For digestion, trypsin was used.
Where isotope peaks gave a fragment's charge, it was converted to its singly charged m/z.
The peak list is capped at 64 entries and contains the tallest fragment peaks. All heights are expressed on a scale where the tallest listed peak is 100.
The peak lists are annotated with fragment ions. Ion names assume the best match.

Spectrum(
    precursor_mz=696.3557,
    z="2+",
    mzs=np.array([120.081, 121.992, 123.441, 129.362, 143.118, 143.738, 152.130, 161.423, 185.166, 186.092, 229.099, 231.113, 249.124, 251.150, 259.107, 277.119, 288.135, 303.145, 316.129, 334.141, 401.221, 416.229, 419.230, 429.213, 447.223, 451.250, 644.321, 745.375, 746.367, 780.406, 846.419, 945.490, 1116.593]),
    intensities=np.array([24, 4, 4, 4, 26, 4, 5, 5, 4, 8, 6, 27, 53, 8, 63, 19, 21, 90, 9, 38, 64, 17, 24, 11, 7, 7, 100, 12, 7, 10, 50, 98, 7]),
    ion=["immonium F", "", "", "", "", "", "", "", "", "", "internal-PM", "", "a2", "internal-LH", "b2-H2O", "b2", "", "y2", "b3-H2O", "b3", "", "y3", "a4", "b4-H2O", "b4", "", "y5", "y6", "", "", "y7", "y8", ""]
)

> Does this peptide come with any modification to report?
No, nothing to report.

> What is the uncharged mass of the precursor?
1390.697 Da, found by subtracting 1.00728 from the m/z and multiplying the difference by 2.

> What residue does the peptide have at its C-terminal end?
That is phenylalanine (F).

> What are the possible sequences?
EFGIVTTPMLHF
Reliability: 0.99

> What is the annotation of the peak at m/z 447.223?
mz=447.223; ion=b4; description=the first 4 residues (EFGI), charge 1+

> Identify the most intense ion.
The peak at m/z 644.321 comes from y5, that is, the last 5 residues (PMLHF), charge 1+.

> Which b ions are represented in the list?
b2, b3 and b4.